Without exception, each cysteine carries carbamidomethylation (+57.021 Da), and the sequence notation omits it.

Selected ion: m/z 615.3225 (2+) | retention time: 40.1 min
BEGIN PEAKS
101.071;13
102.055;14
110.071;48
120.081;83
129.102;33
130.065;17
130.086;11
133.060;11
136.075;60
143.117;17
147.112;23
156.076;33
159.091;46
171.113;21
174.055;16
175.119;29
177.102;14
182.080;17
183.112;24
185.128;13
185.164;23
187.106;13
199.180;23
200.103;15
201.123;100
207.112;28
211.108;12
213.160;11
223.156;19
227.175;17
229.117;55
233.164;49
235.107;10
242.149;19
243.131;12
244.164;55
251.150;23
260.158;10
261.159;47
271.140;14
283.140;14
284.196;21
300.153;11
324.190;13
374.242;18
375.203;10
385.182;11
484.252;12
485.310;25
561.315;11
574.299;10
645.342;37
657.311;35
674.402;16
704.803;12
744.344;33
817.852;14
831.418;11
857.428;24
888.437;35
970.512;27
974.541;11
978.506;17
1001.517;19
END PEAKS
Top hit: EVLGWAQAMPK (0.99)
Modified residues: none | Formula: C56H88N14O15S | Calculated mass: 1228.6274 Da | Intensity explained: 33% | Backbone bonds with an ion: 8 of 10 | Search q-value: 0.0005
Matched peaks: imm Q 101.071 | a1 102.055 | y1-H2O 129.102 | y1-NH3 130.086 | y1 147.112 | imm W 159.091 | a2 201.123 | b2-H2O 211.108 | b2 229.117 | y2 244.164 | internal AQA 271.140 | b3-H2O 324.190 | y3 375.203 | y5 574.299 | y6 645.342 | y7 831.418 | y8 888.437 | y9 1001.517

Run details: Material from Arabidopsis thaliana was analysed. Sample conditions: material: anthers; time: flower stage 12-15; genotype: QQS overexpression (35S:QQS-GFP); extract: anti-GFP immunoprecipitation. Protease: trypsin. MS/MS on LTQ, fragmentation by HCD.